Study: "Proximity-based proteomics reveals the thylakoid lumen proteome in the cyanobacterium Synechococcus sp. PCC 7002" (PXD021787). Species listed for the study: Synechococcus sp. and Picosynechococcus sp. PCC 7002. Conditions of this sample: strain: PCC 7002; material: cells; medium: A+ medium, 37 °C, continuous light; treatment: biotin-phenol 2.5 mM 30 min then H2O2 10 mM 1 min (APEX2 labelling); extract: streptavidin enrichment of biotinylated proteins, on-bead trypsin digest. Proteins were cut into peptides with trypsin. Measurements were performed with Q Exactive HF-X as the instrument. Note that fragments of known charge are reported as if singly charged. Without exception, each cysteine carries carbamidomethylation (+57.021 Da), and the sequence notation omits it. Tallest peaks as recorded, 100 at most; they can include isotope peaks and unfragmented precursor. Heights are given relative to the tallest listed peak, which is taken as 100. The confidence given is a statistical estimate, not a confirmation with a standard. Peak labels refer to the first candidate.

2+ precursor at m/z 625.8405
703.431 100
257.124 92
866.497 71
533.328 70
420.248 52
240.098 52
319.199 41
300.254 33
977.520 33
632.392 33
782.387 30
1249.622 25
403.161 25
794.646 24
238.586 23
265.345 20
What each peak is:
240.10  b3-NH3
257.12  b3
319.20  y3
420.25  y4
533.33  y5
632.39  y6
703.43  y7
866.50  y8
977.52  y9-NH3
Peptide: GAQQYAVLTTAK
Match confidence: 99%
Modifications: none
Molecular formula: C55H91N15O18
Precursor error: -0.2 ppm
Backbone bonds with an ion: 7 of 11
Neutral mass: 1249.666 Da